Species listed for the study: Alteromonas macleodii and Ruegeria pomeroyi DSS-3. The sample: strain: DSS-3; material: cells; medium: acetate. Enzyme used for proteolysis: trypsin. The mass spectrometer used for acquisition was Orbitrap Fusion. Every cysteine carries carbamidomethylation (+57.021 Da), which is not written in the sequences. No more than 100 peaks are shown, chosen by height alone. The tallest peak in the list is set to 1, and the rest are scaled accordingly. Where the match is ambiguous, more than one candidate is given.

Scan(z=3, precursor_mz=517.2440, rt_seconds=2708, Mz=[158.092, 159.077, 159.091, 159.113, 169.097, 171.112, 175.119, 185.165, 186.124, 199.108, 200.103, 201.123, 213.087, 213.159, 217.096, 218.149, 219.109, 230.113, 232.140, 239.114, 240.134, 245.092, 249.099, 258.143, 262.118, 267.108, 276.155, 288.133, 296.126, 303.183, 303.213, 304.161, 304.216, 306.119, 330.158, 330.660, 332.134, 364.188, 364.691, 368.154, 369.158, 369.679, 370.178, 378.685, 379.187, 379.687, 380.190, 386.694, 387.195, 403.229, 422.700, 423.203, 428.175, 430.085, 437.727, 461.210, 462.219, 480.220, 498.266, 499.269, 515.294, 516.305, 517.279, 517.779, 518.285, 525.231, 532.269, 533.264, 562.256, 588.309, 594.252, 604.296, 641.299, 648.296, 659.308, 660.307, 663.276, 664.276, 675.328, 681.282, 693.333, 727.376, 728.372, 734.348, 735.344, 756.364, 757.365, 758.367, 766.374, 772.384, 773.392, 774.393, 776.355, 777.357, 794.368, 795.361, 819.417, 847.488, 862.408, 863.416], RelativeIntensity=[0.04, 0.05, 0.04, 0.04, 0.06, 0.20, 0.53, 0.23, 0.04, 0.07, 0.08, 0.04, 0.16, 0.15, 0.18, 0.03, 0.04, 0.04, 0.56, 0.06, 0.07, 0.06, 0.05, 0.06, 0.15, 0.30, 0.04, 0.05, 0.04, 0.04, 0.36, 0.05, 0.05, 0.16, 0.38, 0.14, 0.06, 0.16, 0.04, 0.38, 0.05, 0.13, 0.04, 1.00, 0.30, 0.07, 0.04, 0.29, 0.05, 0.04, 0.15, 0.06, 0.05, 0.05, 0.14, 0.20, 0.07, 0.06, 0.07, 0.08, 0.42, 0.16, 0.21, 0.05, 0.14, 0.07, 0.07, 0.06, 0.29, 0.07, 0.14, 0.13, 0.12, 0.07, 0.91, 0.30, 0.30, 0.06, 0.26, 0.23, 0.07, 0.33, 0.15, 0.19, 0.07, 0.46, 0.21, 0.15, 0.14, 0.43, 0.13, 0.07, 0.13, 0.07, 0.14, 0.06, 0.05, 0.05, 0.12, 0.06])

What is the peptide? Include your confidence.
1) HETPESLPPTGGDGR (prob. 99%)

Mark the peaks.
y8++	378.69
y7	659.31
y2	232.14
y1	175.12
y8	756.36
y7++	330.16
b3	368.15
y7 iso1	660.31
b6-H2O	663.28
y8++ iso1	379.19
b2	267.11
y6	562.26
b6	681.28
y8 iso1	757.37
y5	461.21
y8 iso2	758.37
b5	594.25
a7	766.37
b7	794.37
y7++ iso1	330.66
y8-H2O++	369.68
b7-H2O	776.36
y7-H2O	641.30
internal PPTGGD	525.23
internal TP	199.11
b7-H2O iso1	777.36
y8++ iso2	379.69
b6-H2O iso1	664.28
a2	239.11
internal TG	159.08
b2-H2O	249.10
internal PTGGD	428.18
b3 iso1	369.16
y8++ iso3	380.19
y8-H2O++ iso1	370.18
y1-NH3	158.09
internal SL	201.12
Another precursor seems to contribute: VAQAMEVER, charge 2, m/z 516.76; its peaks: b2 171.11, y2 304.16, y3 403.23, y4 532.27, y6 734.35, y7 862.41